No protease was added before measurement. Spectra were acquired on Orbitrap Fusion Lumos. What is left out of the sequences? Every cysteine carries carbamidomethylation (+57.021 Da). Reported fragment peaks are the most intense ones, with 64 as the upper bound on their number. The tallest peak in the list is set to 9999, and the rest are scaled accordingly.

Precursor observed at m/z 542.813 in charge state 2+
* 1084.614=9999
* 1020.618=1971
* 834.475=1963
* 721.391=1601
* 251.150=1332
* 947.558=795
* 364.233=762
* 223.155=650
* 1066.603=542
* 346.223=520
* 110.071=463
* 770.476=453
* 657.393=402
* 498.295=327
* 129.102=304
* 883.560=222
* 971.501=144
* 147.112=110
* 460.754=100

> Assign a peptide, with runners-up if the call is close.
HLIPTM[+15.9949]TKK - 99%

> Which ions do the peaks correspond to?
110.071 imm. H, 129.102 y1-H2O, 147.112 y1, 223.155 a2, 251.150 b2, 346.223 b3-H2O, 364.233 b3, 460.754 b8-H2O 2+, 657.393 y6-CH4SO, 721.391 y6, 770.476 y7-CH4SO, 834.475 y7, 883.560 y8-CH4SO, 947.558 y8, 1084.614 precursor

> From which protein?
Protein FAM136A (FAM136A, Q96C01), residues 120 to 128.

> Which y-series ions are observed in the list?
y1, y6, y7 and y8.

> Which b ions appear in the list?
b2 and b3.

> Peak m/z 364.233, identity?
Ion: b3. m/z: 364.233. Corresponds to the first 3 residues (HLI), charge 1+.